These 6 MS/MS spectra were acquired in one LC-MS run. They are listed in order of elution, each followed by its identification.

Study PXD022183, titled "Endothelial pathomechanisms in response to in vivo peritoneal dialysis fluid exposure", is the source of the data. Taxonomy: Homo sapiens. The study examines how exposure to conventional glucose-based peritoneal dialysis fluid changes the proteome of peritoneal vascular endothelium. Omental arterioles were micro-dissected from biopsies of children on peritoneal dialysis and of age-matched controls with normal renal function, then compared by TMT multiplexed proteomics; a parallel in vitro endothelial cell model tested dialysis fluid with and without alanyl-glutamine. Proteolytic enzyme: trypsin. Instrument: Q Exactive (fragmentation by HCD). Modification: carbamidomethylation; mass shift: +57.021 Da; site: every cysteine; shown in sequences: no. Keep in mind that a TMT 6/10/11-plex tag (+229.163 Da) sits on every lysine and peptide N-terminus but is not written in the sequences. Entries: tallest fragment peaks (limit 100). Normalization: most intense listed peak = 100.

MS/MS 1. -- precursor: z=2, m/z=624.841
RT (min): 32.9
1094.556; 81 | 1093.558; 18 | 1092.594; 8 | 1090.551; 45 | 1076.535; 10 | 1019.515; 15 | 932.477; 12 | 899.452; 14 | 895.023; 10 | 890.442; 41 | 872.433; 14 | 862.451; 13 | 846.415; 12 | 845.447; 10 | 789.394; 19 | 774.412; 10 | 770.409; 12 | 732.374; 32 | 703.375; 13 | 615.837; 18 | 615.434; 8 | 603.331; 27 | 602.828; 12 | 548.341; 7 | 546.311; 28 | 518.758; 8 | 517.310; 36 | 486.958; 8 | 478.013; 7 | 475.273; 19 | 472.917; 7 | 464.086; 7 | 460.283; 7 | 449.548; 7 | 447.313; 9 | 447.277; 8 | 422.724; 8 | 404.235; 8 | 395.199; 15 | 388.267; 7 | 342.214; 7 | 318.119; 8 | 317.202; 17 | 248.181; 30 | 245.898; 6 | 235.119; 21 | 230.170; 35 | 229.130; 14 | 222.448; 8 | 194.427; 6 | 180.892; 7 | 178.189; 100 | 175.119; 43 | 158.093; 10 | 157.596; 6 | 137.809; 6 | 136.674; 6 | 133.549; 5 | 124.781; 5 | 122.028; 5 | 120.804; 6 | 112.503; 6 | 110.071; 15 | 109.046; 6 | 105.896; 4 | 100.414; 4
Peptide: SSAAGEGTLAR
Chance of being right: 99%
Modified residues: only the fixed ones
Chemical formula: C48[13C]4H90N15[15N]O19
Matched intensity: 42%
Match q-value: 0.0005
Protein: Latent-transforming growth factor beta-binding protein 2 (LTBP2, Q14767)
Identified fragments: 175.12 y1, 517.31 y5, 703.38 y7, 774.41 y8, 845.45 y9, 932.48 y10, 317.20 b1, 404.24 b2, 475.27 b3, 546.31 b4, 603.33 b5, 732.37 b6, 789.39 b7, 890.44 b8, 158.09 y1-NH3, 229.13 y2-NH3, 342.21 y3-NH3, 872.43 b8-H2O, 447.28 a3, 862.45 a8, 615.84 p-H2O²⁺, 230.17 whole tag

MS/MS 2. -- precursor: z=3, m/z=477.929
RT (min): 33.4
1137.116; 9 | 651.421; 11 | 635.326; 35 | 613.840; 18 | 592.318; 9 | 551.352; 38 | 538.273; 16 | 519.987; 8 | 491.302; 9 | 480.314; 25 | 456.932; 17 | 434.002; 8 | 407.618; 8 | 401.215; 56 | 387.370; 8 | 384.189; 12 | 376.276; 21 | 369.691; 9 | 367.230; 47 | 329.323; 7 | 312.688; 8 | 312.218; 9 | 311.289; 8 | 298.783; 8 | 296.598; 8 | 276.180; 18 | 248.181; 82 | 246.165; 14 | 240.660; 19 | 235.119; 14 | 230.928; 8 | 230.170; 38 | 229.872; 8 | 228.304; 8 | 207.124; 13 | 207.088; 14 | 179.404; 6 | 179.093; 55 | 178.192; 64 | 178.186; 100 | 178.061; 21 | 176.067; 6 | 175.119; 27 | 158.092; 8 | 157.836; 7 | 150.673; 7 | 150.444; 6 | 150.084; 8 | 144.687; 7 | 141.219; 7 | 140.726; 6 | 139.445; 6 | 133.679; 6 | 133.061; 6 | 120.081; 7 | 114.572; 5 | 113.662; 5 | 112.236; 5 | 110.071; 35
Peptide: HLAVM[Oxidation]PHPER
Chance of being right: 99%
Modified residues: oxidation on M5
Chemical formula: C60[13C]4H103N18[15N]O16S
Matched intensity: 35%
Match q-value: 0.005
Protein: Phosphoribosylformylglycinamidine synthase (PFAS, O15067)
Identified fragments: 175.12 y1, 401.22 y3, 538.27 y4, 635.33 y5, 367.23 b1, 480.31 b2, 240.66 b2²⁺, 551.35 b3, 276.18 b3²⁺, 158.09 y1-NH3, 384.19 y3-NH3, 110.07 imm H, 230.17 whole tag

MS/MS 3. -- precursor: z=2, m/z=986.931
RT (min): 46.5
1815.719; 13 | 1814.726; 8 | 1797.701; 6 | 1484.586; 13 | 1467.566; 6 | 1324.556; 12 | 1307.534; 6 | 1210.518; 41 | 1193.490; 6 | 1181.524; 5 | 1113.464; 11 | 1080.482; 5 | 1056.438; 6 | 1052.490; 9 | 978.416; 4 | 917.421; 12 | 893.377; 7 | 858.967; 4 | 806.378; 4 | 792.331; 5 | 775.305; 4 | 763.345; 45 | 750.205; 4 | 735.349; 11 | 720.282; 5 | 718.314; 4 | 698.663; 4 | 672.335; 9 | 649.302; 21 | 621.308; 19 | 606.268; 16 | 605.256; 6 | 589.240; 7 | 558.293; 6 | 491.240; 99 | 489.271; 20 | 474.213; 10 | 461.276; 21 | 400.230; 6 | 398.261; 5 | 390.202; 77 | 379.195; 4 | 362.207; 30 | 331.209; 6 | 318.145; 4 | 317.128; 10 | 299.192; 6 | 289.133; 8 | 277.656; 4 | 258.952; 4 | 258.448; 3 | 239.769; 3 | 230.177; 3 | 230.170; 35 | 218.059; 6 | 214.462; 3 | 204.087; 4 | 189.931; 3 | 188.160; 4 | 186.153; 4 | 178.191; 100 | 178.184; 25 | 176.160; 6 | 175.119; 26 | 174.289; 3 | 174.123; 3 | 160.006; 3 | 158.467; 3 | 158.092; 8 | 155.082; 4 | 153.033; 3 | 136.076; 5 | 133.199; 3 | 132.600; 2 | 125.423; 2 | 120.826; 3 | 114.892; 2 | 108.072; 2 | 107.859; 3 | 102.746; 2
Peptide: CVCNPGYTGEDCGVR
Chance of being right: 99%
Modified residues: only the fixed ones
Chemical formula: C76[13C]4H126N23[15N]O28S3
Matched intensity: 68%
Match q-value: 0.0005
Protein: Tenascin-X (TNXB, P22105)
Identified fragments: 175.12 y1, 331.21 y3, 491.24 y4, 606.27 y5, 792.33 y7, 893.38 y8, 1056.44 y9, 1113.46 y10, 1210.52 y11, 1324.56 y12, 1484.59 y13, 390.20 b1, 489.27 b2, 649.30 b3, 763.35 b4, 917.42 b6, 1080.48 b7, 1181.52 b8, 158.09 y1-NH3, 474.21 y4-NH3, 589.24 y5-NH3, 775.31 y7-NH3, 1193.49 y11-NH3, 1307.53 y12-NH3, 1467.57 y13-NH3, 362.21 a1, 461.28 a2, 621.31 a3, 735.35 a4, 1052.49 a7, 978.42 p-NH3²⁺, 155.08 internal PG, 218.06 internal CG, 317.13 internal CGV, 318.15 internal PGY, 605.26 internal PGYTGE, 136.08 imm Y, 230.17 whole tag

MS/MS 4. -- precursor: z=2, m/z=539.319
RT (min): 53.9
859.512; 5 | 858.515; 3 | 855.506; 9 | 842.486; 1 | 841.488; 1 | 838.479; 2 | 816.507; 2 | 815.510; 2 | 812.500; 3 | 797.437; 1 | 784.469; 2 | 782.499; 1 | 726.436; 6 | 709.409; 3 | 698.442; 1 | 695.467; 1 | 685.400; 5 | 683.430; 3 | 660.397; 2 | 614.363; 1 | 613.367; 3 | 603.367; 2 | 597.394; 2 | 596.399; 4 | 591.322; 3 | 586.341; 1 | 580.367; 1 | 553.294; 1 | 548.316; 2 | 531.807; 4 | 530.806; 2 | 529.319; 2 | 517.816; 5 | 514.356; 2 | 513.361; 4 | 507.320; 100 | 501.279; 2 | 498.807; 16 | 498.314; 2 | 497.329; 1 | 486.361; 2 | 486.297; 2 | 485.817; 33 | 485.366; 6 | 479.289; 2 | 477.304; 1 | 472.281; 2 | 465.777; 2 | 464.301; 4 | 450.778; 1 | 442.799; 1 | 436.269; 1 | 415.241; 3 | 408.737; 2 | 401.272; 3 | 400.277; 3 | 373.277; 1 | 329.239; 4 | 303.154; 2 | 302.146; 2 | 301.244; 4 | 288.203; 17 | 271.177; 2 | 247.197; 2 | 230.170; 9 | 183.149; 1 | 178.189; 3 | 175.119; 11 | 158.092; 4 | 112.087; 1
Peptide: VAIM[Oxidation]VSGR
Chance of being right: 90%
Modified residues: oxidation on M4
Chemical formula: C43[13C]4H85N12[15N]O13S
Matched intensity: 48%
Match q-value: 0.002
Identified fragments: 175.12 y1, 329.24 b1, 400.28 b2, 513.36 b3, 660.40 b4, 158.09 y1-NH3, 302.15 y3-NH3, 501.28 y5-CH4SO, 614.36 y6-CH4SO, 685.40 y7-CH4SO, 596.40 b4-CH4SO, 695.47 b5-CH4SO, 782.50 b6-CH4SO, 301.24 a1, 485.37 a3, 507.32 p-CH4SO²⁺, 530.81 p-NH3²⁺, 112.09 imm R-NH3, 230.17 whole tag

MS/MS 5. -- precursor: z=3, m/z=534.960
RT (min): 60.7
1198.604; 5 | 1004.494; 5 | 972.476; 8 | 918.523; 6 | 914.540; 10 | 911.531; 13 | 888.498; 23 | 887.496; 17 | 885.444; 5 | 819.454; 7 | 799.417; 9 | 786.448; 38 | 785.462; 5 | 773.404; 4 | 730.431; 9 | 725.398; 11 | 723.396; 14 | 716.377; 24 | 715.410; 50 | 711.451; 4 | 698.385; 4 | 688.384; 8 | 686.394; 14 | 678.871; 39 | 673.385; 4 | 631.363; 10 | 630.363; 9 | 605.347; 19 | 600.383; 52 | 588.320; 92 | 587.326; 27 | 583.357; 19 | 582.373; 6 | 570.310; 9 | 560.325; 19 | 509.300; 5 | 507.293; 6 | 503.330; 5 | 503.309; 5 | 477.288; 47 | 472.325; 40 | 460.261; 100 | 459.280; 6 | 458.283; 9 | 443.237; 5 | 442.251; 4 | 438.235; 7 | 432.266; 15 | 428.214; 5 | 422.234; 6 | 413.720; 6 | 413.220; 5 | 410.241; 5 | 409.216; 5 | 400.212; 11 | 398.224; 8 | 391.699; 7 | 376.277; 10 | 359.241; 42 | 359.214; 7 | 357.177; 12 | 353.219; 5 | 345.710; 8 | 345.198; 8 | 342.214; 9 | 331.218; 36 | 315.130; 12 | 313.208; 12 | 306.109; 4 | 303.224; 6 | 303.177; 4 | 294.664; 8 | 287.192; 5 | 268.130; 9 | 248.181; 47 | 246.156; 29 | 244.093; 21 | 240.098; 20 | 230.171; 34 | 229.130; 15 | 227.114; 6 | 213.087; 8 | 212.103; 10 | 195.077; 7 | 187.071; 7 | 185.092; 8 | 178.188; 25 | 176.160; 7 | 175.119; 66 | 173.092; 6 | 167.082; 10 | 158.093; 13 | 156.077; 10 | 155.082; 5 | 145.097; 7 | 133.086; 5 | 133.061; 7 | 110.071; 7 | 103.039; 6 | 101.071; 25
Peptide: TEQQTADQLLAR
Chance of being right: 99%
Modified residues: only the fixed ones
Chemical formula: C64[13C]4H116N19[15N]O24
Matched intensity: 56%
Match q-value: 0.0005
Protein: Laminin subunit gamma-1 (LAMC1, P11047)
Identified fragments: 175.12 y1, 246.16 y2, 359.24 y3, 472.33 y4, 600.38 y5, 715.41 y6, 786.45 y7, 887.50 y8, 331.22 b1, 460.26 b2, 588.32 b3, 716.38 b4, 158.09 y1-NH3, 229.13 y2-NH3, 342.21 y3-NH3, 583.36 y5-NH3, 698.39 y6-NH3, 442.25 b2-H2O, 570.31 b3-H2O, 799.42 b5-H2O, 303.22 a1, 432.27 a2, 560.33 a3, 688.38 a4, 145.10 internal TA-CO, 155.08 internal TA-H2O, 173.09 internal TA, 187.07 internal AD, 244.09 internal DQ, 315.13 internal ADQ, 357.18 internal DQL, 428.21 internal ADQL, 101.07 imm Q, 230.17 whole tag

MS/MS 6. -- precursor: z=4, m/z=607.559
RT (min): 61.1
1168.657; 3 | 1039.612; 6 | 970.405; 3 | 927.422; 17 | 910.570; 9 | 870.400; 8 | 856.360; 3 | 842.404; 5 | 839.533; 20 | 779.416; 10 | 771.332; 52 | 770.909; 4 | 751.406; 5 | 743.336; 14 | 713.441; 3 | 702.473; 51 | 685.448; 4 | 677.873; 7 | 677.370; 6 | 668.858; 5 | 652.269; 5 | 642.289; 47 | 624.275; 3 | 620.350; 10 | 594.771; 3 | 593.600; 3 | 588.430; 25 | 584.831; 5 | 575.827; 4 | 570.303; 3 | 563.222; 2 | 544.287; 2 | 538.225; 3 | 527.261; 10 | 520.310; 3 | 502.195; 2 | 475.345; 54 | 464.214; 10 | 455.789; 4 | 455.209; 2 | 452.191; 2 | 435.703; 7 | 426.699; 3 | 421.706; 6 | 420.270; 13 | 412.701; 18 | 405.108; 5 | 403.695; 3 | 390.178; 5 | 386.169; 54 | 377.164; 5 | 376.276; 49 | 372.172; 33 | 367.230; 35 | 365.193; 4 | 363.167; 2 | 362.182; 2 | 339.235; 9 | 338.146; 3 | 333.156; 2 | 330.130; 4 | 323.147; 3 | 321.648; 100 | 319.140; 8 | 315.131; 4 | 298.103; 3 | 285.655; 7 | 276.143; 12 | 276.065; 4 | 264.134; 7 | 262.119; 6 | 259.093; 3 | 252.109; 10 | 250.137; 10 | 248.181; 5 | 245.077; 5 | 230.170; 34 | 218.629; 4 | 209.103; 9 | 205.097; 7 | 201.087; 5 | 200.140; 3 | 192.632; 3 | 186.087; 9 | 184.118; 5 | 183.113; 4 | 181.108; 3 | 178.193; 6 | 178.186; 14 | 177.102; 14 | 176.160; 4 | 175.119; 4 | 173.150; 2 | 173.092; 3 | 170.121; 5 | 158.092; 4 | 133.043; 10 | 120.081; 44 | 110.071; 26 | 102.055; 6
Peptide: HCDEVGFNAEEAHNIVK
Chance of being right: 99%
Modified residues: only the fixed ones
Chemical formula: C99[13C]8H165N27[15N]2O33S
Matched intensity: 83%
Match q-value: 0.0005
Protein: Dynein light chain Tctex-type 3 (DYNLT3, P51808)
Identified fragments: 376.28 y1, 475.35 y2, 588.43 y3, 702.47 y4, 839.53 y5, 420.27 y5²⁺, 910.57 y6, 455.79 y6²⁺, 1039.61 y7, 520.31 y7²⁺, 1168.66 y8, 584.83 y8²⁺, 620.35 y9²⁺, 677.37 y10²⁺, 779.42 y12²⁺, 367.23 b1, 184.12 b1²⁺, 527.26 b2, 264.13 b2²⁺, 642.29 b3, 321.65 b3²⁺, 771.33 b4, 386.17 b4²⁺, 870.40 b5, 435.70 b5²⁺, 927.42 b6, 464.21 b6²⁺, 594.77 b8²⁺, 685.45 y4-NH3, 575.83 y8-H2O²⁺, 668.86 y10-NH3²⁺, 770.91 y12-NH3²⁺, 624.28 b3-H2O, 377.16 b4-H2O²⁺, 426.70 b5-H2O²⁺, 455.21 b6-H2O²⁺, 339.24 a1, 743.34 a4, 842.40 a5, 158.09 internal NA-CO, 173.09 internal AE-CO, 177.10 internal GF-CO, 181.11 internal AH-CO, 186.09 internal NA, 201.09 internal AE, 205.10 internal GF, 209.10 internal AH, 245.08 internal DE, 252.11 internal HN, 259.09 internal EE, 262.12 internal FN, 276.07 internal CD, 315.13 internal NAE, 319.14 internal GFN, 323.15 internal AHN, 330.13 internal AEE, 333.16 internal FNA, 338.15 internal EAH, 365.19 internal HNI, 390.18 internal GFNA, 405.11 internal CDE, 452.19 internal EAHN, 102.06 imm E, 110.07 imm H, 120.08 imm F, 133.04 imm C(cam), 230.17 whole tag, 677.87 y10²⁺ 13C